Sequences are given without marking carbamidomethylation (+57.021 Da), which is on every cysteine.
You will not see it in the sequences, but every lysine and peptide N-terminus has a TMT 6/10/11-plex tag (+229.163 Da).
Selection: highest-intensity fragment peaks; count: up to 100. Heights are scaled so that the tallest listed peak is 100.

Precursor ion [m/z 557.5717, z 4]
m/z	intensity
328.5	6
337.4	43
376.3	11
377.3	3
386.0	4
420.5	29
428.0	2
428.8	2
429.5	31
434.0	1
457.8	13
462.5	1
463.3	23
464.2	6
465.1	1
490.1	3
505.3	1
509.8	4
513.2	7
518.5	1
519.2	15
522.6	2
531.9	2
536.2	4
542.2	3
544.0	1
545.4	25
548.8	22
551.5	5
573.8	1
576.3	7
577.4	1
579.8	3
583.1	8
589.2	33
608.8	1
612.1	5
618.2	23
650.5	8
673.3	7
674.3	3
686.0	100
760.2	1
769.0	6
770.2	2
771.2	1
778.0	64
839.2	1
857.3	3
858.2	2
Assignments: 376.3 (y1 +K), 463.3 (y2 +S), 576.3 (y3 +L), 673.3 (y4 +P), 337.4 (y4 2+), 429.5 (y6 2+ +PS), 650.5 (b9 2+), 686.0 (b10 2+ +A), 778.0 (b12 2+ +PS), 377.3 (y1 isotope), 464.2 (y2 isotope), 577.4 (y3 isotope), 674.3 (y4 isotope)
Possible sequences: {"KPGNNEGSGAPSPLSK": "99%"}
Calculated mass: 2226.2577 Da; Precursor error: +0.0 ppm; Explained intensity: 56%; Backbone bonds with an ion: 6 of 15; Observed mass: 2226.258 Da; Residues the ladder does not order: K1-G9, P11-S12

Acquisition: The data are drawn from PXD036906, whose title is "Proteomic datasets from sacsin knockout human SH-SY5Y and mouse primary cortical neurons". Source organism: Mus musculus. Enzymatic digestion was performed using trypsin. MS/MS fragmentation: CID. Fragment m/z values are accurate only to about 0.5.